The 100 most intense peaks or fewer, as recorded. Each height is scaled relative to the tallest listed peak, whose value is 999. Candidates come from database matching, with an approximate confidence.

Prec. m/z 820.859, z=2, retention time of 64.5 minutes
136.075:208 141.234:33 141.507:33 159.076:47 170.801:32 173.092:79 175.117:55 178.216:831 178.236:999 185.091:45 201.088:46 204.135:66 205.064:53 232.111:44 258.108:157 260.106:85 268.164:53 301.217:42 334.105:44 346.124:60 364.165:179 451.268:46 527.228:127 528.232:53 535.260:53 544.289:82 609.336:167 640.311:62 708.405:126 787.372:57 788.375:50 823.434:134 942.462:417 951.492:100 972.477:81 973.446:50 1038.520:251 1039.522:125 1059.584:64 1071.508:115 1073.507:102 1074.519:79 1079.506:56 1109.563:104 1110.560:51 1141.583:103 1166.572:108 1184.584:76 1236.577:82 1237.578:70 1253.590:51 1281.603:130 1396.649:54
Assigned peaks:
204.135	y(2)
364.165	y(3)
527.228	y(4)
640.311	y(5)
787.372	y(6)
972.477	y(8)
1073.507	y(9)
1236.577	y(10)
201.088	b(2)
258.108	b(3)
173.092	a(2)
334.105	internal-EGM[+15.9949]
136.075	Imm-Y
528.232	y(4) 13C
788.375	y(6) 13C
1074.519	y(9) 13C
1237.578	y(10) 13C
Rank 1: AEGM[+15.9949]YTGQFLYC[+57.0215]GK, probability 0.99
PTMs: oxidation on M4 and carbamidomethylation on C12 | Chemical formula: C72H105N17O23S2 | Monoisotopic mass: 1639.7011 Da | Share of listed intensity explained: 24% | Bonds covered: 10 of 13 | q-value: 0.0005

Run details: The sample under study is from Arabidopsis thaliana. The digesting enzyme was trypsin. Fragmentation by HCD.